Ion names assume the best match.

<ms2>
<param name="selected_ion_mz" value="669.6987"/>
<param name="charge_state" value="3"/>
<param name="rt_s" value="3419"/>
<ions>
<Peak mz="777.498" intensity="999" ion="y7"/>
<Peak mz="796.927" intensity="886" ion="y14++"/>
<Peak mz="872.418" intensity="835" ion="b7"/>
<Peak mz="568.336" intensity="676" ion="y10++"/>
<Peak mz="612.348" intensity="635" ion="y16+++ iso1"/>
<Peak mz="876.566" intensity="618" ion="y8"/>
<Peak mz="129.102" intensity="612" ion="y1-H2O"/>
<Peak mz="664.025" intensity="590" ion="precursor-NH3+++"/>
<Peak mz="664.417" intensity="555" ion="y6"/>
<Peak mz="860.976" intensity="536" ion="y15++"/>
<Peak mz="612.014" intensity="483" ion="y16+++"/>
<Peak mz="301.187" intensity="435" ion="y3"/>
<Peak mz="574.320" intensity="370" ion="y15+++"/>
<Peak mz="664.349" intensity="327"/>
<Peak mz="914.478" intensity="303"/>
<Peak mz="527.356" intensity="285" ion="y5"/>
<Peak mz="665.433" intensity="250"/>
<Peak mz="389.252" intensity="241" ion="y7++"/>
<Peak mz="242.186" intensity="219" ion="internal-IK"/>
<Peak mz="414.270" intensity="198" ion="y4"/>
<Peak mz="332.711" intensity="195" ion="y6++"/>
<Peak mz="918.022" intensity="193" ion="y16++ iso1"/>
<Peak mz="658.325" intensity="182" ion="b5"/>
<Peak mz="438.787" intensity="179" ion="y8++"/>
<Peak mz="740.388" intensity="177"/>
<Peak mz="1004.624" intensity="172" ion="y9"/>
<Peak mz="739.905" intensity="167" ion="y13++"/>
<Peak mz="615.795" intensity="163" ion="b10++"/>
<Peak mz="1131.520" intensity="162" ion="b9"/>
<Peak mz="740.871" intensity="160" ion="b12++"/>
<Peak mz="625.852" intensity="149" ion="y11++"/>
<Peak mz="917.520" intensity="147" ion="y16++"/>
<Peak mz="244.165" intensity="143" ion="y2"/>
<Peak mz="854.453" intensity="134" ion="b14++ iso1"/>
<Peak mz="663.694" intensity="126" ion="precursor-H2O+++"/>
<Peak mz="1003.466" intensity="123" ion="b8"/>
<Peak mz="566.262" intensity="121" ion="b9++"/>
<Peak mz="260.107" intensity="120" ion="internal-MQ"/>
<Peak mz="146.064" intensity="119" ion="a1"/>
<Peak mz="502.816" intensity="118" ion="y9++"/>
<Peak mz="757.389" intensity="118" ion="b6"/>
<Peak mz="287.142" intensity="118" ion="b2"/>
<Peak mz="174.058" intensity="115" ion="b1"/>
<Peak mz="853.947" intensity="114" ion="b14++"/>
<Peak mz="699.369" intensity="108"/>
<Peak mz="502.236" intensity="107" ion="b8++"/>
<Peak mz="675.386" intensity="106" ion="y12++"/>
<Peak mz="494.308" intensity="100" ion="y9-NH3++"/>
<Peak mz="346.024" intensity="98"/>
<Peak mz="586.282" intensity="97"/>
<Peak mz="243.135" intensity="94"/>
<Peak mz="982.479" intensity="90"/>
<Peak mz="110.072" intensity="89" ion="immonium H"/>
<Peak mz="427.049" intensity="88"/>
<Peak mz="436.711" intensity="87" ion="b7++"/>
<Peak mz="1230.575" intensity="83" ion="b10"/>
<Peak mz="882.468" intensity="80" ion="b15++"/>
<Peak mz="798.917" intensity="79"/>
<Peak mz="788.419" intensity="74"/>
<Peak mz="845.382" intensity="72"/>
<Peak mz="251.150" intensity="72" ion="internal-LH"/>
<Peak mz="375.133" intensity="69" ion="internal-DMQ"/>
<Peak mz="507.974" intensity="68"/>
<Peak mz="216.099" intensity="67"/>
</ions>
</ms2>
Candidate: [Acetyl]-MIKNEVDMQVLHLLGPK
Confidence in the match: confident
Mods: acetylation on the N-terminus; Theoretical neutral mass: 2006.0693 Da; Mass error: +2.5 ppm; Bond coverage: 15 of 16; Protein: Glutamine--tRNA ligase (QARS1, P47897); Residues: 164-180

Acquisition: The sample analysed here came from Homo sapiens. Proteins were cut into peptides with trypsin. Fragmentation technique: HCD.